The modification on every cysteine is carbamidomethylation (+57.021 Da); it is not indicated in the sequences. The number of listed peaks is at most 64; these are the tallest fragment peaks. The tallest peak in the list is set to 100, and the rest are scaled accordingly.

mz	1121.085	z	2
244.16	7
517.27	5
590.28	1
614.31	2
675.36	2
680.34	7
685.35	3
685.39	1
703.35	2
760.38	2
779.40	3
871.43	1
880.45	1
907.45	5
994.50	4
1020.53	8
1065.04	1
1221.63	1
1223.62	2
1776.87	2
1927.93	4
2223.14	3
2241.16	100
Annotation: y2 +PK (244.16); y4 +CI (517.27); y5 +Y (680.34); y6 +V (779.40); y8 +SQ (994.50); y11 +GGL (1221.63); y19 (1927.93); b8 (703.35); b9 +G (760.38); b10 +F (907.45); b11 +L (1020.53); b7-H2O (614.31); b8-H2O (685.35); a8 (675.36)
Best candidate: ISLGSSSAGFLGGLSQVYCIPK
Certainty: fairly high
PTMs: only the fixed ones
Theoretical neutral mass: 2240.1511 Da
Neutral mass: 2240.155 Da
Residues the ladder does not order: I1-L3, G4-A8, G12-L14, S15-Q16, C19-I20, P21-K22

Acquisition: The sample was digested using trypsin.